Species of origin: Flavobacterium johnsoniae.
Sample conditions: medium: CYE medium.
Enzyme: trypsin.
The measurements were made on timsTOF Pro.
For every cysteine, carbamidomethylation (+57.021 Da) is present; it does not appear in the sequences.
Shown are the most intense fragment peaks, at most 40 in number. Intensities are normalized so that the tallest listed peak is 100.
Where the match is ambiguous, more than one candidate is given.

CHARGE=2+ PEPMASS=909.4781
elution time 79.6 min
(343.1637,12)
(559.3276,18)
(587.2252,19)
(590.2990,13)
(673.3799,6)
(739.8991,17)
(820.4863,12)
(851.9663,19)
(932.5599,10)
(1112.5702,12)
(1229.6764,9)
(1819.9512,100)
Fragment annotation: 343.16 (b3), 559.33 (y5), 851.97 (y14²⁺), 932.56 (y8), 1112.57 (b9), 1229.68 (y10)
Shortlist:
* DNIVFHCIIFPAMLK [0.90]
Modified residues: only the fixed ones
Theoretical neutral mass: 1816.9368 Da
Error: +2.7 ppm
Explained intensity: 33%
Backbone bonds with an ion: 6 of 14
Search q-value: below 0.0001
Source protein: Methionine--tRNA ligase (metG, A5FLM7)
Protein positions: 299-313
Precursor neutral mass: 1816.942 Da
Residues the ladder does not order: N2-I3, V4-F5, H6-C7, P11-K15